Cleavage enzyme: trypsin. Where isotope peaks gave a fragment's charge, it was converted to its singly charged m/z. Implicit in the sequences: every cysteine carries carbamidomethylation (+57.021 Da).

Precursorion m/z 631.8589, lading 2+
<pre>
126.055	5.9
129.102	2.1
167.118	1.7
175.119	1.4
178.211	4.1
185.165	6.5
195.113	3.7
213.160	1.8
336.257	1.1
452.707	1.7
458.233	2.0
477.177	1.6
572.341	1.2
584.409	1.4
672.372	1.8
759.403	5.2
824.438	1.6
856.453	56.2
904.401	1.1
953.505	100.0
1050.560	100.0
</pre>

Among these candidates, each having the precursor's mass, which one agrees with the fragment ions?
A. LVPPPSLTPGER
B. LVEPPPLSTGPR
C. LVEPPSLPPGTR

Candidate A. Ion types: b and y; matched: 8 for A, 3 for B and 3 for C.

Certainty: near certain, 99%
Fragment matches: y1 (175.119), y4 (458.233), y6 (672.372), y7 (759.403), y8 (856.453), y9 (953.505), y10 (1050.560), b2 (213.160), a2 (185.165), PP-CO internal (167.118), PP internal (195.113)